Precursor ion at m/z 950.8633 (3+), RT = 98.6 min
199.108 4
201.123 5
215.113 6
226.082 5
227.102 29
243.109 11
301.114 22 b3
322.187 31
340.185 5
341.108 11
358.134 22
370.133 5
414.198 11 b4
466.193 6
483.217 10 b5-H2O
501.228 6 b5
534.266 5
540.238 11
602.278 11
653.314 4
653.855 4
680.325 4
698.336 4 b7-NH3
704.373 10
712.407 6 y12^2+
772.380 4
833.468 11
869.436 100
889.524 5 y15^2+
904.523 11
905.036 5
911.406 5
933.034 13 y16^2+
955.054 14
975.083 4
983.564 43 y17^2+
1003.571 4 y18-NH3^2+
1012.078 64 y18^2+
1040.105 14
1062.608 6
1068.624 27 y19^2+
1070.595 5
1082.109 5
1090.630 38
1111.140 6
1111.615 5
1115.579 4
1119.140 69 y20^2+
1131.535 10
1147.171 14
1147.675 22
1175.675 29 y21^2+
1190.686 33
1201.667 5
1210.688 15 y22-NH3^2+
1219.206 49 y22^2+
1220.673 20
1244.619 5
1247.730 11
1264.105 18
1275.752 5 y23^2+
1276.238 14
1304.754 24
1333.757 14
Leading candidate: NADLSITLGTSLQIRPSGNLPLATK[+114.0317]R
Certainty: 0.30

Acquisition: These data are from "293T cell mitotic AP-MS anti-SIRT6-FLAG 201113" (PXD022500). Source species: Homo sapiens. Recorded for this sample: strain: HEK293T; material: cells; treatment: paclitaxel (mitotic arrest); time: mitosis; medium: DMEM with 10% fetal bovine serum; extract: anti-FLAG immunoprecipitation, in-gel digest. Proteins were cut into peptides with trypsin. Note that the data were acquired on Q Exactive HF with HCD fragmentation.